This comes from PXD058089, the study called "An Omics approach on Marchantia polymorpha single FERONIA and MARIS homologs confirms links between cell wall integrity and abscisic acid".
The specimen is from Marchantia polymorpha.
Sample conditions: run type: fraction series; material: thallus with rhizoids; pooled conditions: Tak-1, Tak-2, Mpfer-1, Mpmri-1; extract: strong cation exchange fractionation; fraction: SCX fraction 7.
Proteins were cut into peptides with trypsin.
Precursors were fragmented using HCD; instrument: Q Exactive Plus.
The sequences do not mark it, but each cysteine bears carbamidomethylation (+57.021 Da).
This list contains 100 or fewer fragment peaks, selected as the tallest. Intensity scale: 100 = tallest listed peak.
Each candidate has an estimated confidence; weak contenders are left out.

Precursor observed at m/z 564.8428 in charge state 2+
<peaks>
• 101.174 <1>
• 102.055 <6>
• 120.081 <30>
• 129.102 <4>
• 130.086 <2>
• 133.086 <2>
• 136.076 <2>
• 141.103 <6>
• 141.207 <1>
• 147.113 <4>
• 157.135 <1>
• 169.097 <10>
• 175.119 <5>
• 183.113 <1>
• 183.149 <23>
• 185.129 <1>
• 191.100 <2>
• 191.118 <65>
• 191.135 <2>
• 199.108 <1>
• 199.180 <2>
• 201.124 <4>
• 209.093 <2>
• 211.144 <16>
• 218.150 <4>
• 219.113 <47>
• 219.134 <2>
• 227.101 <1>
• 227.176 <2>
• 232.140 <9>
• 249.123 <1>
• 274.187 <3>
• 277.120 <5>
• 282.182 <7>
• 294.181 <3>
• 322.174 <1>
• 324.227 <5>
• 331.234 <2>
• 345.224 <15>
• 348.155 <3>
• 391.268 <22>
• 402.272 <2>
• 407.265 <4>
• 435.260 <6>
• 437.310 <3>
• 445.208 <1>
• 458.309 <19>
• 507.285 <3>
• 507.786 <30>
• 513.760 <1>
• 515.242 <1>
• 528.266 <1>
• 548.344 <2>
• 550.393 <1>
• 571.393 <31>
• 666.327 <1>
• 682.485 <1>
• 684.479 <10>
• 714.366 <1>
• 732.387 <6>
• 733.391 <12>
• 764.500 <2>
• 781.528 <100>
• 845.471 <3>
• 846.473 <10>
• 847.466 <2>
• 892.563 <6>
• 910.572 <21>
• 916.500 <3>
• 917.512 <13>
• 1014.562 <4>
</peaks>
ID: AFEPILLLGR [99%]
Calculated mass: 1127.6703 Da
Bond coverage: 8 of 9
Precursor neutral mass: 1127.671 Da
Stretches of unproven order: A1-F2
Identified fragments: 102.055 immonium E; 120.081 immonium F; 175.119 y(1); 183.149 internal PI-28; 191.118 a(2); 199.108 internal EP-28; 199.180 internal IL-28; 209.093 internal EP-18; 211.144 internal PI; 219.113 b(2); 227.101 internal EP; 227.176 internal IL; 232.140 y(2); 249.123 internal FE-28; 277.120 internal FE; 324.227 internal PIL; 345.224 y(3); 348.155 b(3); 391.268 y(7)^2; 437.310 internal PILL; 445.208 b(4); 458.309 y(4); 550.393 internal PILLL; 571.393 y(5); 684.479 y(6); 764.500 y(7)-17; 781.528 y(7); 892.563 y(8)-18; 910.572 y(8)